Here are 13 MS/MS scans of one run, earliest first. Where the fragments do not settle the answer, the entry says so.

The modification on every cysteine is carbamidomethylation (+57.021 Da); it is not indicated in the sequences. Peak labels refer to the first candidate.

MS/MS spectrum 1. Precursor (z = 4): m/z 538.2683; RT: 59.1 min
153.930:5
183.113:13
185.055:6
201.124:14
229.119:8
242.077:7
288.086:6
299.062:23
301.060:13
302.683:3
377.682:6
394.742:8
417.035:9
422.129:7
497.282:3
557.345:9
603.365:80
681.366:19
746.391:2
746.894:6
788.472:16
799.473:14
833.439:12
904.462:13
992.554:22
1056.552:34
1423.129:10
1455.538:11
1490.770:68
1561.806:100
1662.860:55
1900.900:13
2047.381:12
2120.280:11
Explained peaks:
- 603.365: y5
- 788.472: y7
- 394.742: y7(2+)
- 681.366: y12(2+)
- 1490.770: y13
- 1561.806: y14
- 1662.860: y15
- 229.119: b2
- 201.124: a2
Rank 1: LDDGSTAESTRNN[+0.9840]GKPALFR
Assignment confidence: 0.85
Not ruled out: LDDGSTAESTRN[+0.9840]NGKPALFR [0.05]
Elemental formula: C89H144N28O34; Calculated monoisotopic mass: 2149.0400 Da; Explained intensity: 58%; Residues whose order the peaks leave open: L1-D2, D3-S5, S9-N13, G14-K15, P16-R20

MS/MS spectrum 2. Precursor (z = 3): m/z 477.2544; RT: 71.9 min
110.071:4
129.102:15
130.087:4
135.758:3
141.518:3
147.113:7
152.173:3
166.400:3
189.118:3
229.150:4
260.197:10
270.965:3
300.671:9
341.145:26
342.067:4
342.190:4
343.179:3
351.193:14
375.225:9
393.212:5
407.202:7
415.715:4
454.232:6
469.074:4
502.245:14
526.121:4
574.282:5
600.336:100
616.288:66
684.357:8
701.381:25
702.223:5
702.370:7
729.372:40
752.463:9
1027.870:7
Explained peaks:
- 147.113: y1
- 260.197: y2
- 375.225: y3
- 600.336: y5
- 300.671: y5(2+)
- 701.381: y6
- 351.193: y6(2+)
- 502.245: b4
- 616.288: b5
- 729.372: b6
- 415.715: b7(2+)
- 129.102: y1-H2O
- 130.087: y1-NH3
- 684.357: y6-NH3
- 342.190: y6-H2O(2+)
- 407.202: b7-NH3(2+)
- 341.145: internal-PQD
- 454.232: internal-PQDL
Rank 1: MRVN[+0.9840]NLTPQDLK
Assignment confidence: 0.95
Elemental formula: C60H104N18O20S; Calculated monoisotopic mass: 1428.7395 Da; Explained intensity: 82%; Residues whose order the peaks leave open: M1-N4, P8-Q9

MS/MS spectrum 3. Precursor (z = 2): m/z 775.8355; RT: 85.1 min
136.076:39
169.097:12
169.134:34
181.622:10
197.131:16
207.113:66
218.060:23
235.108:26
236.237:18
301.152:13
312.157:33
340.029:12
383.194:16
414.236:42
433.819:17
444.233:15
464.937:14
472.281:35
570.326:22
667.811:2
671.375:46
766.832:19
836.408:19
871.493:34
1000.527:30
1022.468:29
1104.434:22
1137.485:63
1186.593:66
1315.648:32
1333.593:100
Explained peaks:
- 472.281: y4
- 836.408: y7
- 1022.468: y9
- 1137.485: y10
- 1333.593: y12
- 218.060: b2
- 766.832: prec-H2O(2+)
- 312.157: internal-PVD
- 383.194: internal-PVDA
Rank 1: GCPVDAN[+0.9840]GFCPLDK
Assignment confidence: 0.85
Not ruled out: another sequence or form [0.15]
Elemental formula: C65H99N17O23S2; Calculated monoisotopic mass: 1549.6541 Da; Explained intensity: 37%; Residues whose order the peaks leave open: G1-C2, P3-V4, A6-N7, G8-C10, P11-K14

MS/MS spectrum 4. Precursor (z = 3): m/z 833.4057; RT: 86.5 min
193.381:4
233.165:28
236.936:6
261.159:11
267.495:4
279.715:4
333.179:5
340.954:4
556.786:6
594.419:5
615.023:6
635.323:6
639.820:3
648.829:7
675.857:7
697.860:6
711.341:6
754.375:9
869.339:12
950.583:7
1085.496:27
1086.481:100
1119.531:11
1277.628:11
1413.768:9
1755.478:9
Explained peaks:
- 333.179: y3
- 711.341: y6
- 1086.481: y9
- 1119.531: y19(2+)
- 261.159: b2
- 635.323: b5
- 754.375: b6-H2O
- 648.829: b11-NH3(2+)
- 697.860: b12-H2O(2+)
- 233.165: a2
Rank 1: FIMDKHPEITTVPYDSYQN[+0.9840]AK
Assignment confidence: 0.80
Not ruled out: another sequence or form [0.20]

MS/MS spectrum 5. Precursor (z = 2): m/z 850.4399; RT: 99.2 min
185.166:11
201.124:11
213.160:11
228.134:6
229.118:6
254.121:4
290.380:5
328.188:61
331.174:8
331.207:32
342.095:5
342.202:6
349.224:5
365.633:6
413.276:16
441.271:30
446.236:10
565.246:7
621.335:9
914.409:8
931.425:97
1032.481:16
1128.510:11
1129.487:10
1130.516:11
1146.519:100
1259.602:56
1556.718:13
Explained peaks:
- 331.207: y3
- 446.236: y4
- 931.425: y8
- 1032.481: y9
- 1146.519: y10
- 1259.602: y11
- 213.160: b2
- 328.188: b3
- 441.271: b4
- 914.409: y8-NH3
- 1128.510: y10-H2O
- 1129.487: y10-NH3
- 565.246: y10-NH3(2+)
- 185.166: a2
- 413.276: a4
- 201.124: internal-LD-CO
- 228.134: internal-IN
- 229.118: internal-LD
- 342.202: internal-LDI
Rank 1: VLDIINTPEMQN[+0.9840]GVR
Assignment confidence: 0.98
Elemental formula: C72H122N20O25S; Calculated monoisotopic mass: 1698.8611 Da; Explained intensity: 88%; Residues whose order the peaks leave open: V1-L2, P8-Q11, G13-R15

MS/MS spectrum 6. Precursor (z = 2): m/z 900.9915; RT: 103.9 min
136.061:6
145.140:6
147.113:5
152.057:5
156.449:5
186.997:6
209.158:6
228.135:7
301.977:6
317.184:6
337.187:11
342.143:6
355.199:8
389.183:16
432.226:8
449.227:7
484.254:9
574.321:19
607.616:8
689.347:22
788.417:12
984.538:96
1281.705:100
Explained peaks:
- 147.113: y1
- 574.321: y5
- 689.347: y6
- 788.417: y7
- 984.538: y9
- 1281.705: y12
- 484.254: y9-NH3(2+)
Rank 1: ITFSAPTVPVVN[+0.9840]NVDVK
Assignment confidence: 0.85
Not ruled out: another sequence or form [0.15]
Elemental formula: C82H133N19O26; Calculated monoisotopic mass: 1799.9669 Da; Explained intensity: 69%; Residues whose order the peaks leave open: I1-A5, P6-V8, P9-V10, N13-V16

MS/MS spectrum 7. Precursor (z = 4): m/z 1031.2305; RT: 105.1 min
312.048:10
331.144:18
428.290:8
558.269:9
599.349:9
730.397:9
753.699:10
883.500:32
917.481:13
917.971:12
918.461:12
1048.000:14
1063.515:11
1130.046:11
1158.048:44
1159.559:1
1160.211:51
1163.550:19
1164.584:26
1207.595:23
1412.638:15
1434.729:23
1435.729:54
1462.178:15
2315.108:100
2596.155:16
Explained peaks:
- 883.500: y9
- 730.397: y14(2+)
- 1048.000: y19(2+)
- 2315.108: y21
- 1158.048: y21(2+)
- 1207.595: y22(2+)
- 1462.178: y26(2+)
- 331.144: b3
- 558.269: b5
Rank 1: MAQLNSPN[+0.9840]GVWTCTFVGYCSEVCPKHVDPAAAIQQGK
Assignment confidence: 0.55
Not ruled out: another sequence or form [0.45]

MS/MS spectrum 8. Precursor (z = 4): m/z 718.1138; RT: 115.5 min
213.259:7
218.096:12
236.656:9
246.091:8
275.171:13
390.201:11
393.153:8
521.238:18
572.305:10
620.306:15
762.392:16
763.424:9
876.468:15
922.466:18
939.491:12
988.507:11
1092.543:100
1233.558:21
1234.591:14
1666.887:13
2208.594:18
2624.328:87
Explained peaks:
- 275.171: y3
- 390.201: y4
- 521.238: y5
- 620.306: y6
- 1092.543: y10
- 762.392: y14(2+)
- 2624.328: y23
- 246.091: b2
- 393.153: b3
- 1233.558: b10
- 218.096: a2
- 572.305: internal-PDFIV
Rank 1: NMFIRPTDEELVGFKPDFIVMN[+0.9840]GAK
Assignment confidence: 0.90
Elemental formula: C130H201N31O38S2; Calculated monoisotopic mass: 2868.4190 Da; Explained intensity: 72%; Residues whose order the peaks leave open: N1-M2, I4-E10, V12-K15, P16-I19, G23-K25

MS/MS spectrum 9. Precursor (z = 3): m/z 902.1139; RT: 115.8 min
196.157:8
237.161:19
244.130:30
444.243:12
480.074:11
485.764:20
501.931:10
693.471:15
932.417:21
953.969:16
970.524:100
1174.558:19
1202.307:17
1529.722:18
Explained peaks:
- 970.524: y8
- 485.764: y8(2+)
- 244.130: b3
Rank 1: TAALWQQLADAQSSFDPRQQWGKA with an M+1 precursor
Assignment confidence: 0.25
Not ruled out: TAALWQ[+0.9840]QLADAQSSFDPRQQWGKA [0.10]; TAALWQQ[+0.9840]LADAQSSFDPRQQWGKA [0.10]; TAALWQQLADAQ[+0.9840]SSFDPRQQWGKA [0.10]; another sequence or form [0.45]

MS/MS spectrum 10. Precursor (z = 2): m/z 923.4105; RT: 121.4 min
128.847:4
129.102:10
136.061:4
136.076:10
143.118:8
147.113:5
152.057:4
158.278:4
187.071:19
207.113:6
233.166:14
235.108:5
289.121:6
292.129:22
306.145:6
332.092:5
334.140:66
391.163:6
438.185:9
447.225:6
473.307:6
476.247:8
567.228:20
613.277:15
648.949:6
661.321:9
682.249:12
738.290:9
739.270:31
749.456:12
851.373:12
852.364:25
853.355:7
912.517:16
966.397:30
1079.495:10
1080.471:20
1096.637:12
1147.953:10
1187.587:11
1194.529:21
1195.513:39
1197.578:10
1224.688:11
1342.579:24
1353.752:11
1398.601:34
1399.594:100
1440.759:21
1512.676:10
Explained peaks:
- 147.113: y1
- 438.185: y3
- 567.228: y4
- 682.249: y5
- 739.270: y6
- 852.364: y7
- 1080.471: y9
- 1195.513: y10
- 1342.579: y11
- 1399.594: y12
- 1512.676: y13
- 187.071: b2
- 334.140: b3
- 447.225: b4
- 129.102: y1-H2O
- 306.145: a3
Rank 1: GEFIGFDIDLGN[+0.9840]EMCK
Assignment confidence: 0.95
Elemental formula: C80H120N18O28S2; Calculated monoisotopic mass: 1844.7961 Da; Explained intensity: 52%; Residues whose order the peaks leave open: G1-E2, I8-D9, M14-C15

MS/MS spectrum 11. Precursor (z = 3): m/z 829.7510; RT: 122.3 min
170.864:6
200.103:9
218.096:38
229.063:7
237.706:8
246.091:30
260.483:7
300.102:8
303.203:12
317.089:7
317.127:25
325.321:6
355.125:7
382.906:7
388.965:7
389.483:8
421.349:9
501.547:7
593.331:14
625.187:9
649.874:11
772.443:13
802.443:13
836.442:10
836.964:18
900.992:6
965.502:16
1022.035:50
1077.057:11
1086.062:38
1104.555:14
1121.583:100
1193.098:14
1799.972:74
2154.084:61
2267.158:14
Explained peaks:
- 303.203: y3
- 802.443: y8
- 593.331: y11(2+)
- 649.874: y12(2+)
- 1799.972: y16
- 1022.035: y18(2+)
- 1086.062: y19(2+)
- 1121.583: y20(2+)
- 246.091: b2
- 317.127: b3
- 2154.084: y19-NH3
- 1077.057: y19-H2O(2+)
- 229.063: b2-NH3
- 300.102: b3-NH3
- 218.096: a2
- 200.103: internal-AQ
Rank 1: NMAQNEQEMLIRQVEGALEGVK
Assignment confidence: 0.90
Elemental formula: C103H175N31O36S2; Calculated monoisotopic mass: 2486.2257 Da; Explained intensity: 72%; Residues whose order the peaks leave open: N1-M2, N5-E6, Q7-L10, R12-V14, E15-E19, G20-K22

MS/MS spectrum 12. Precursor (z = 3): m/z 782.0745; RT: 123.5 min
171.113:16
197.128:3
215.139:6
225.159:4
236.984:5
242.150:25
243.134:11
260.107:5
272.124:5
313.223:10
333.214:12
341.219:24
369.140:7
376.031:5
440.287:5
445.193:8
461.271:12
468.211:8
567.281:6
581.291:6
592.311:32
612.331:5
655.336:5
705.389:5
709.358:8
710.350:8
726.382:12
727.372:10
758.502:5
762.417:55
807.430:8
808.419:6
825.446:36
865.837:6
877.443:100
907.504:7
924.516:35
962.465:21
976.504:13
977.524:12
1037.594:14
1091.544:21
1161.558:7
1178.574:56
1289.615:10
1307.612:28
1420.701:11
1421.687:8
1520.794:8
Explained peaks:
- 333.214: y3
- 461.271: y4
- 592.311: y5
- 705.389: y6
- 762.417: y7
- 877.443: y8
- 976.504: y9
- 1091.544: y10
- 1178.574: y11
- 1307.612: y12
- 1420.701: y13
- 171.113: b2
- 242.150: b3
- 341.219: b4
- 440.287: b5
- 726.382: b8
- 825.446: b9
- 924.516: b10
- 1037.594: b11
- 1161.558: y11-NH3
- 1289.615: y12-H2O
- 709.358: b8-NH3
- 807.430: b9-H2O
- 808.419: b9-NH3
- 313.223: a4
- 215.139: internal-LE-CO
- 243.134: internal-LE
- 260.107: internal-MQ
- 272.124: internal-N[+0.9840]GV
- 445.193: internal-LESD
Rank 1: VAAVVNN[+0.9840]GVVLESDVDGLMQSVK
Assignment confidence: 0.70
Not ruled out: VAAVVN[+0.9840]NGVVLESDVDGLMQSVK [0.25]

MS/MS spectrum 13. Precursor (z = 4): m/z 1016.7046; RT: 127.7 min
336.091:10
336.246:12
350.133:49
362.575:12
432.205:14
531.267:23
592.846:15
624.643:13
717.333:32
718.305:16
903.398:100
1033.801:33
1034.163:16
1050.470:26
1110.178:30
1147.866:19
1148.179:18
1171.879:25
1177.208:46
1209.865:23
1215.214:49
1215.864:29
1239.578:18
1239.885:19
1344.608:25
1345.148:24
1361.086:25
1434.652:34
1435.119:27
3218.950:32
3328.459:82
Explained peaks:
- 432.205: y3
- 531.267: y4
- 717.333: y6
- 903.398: y8
- 1050.470: y9
- 1344.608: y11
- 3328.459: y30
- 1110.178: y30(3+)
- 1147.866: y31(3+)
- 1215.214: y33(3+)
- 350.133: b3
- 718.305: b7-H2O
Rank 1: ADYADSLTEN[+0.9840]GTHGSDSLESAQREIAFFFGEGEVCPR
Assignment confidence: 0.65
Not ruled out: another sequence or form [0.35]

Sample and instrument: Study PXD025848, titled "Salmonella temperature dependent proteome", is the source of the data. The origin of the sample is Salmonella enterica subsp. enterica serovar Typhimurium str. 14028S. The study examines how Salmonella Typhimurium adapts its proteome to growth outside the host, combining nutrient-rich (LB) or minimal (PCN) medium with growth temperatures from 8 °C to 37 °C. Whole-cell lysates of wild-type cultures at late-log phase were analysed by label-free quantification, with three biological replicates per condition. Each lower temperature was compared with 37 °C in the same medium. Conditions of this sample: strain: 14028s (NCTC 12023); genotype: wild type; material: whole cell lysate; treatment: growth temperature 20 °C; medium: LB medium. The enzyme used for digestion was trypsin. The instrument was Q Exactive.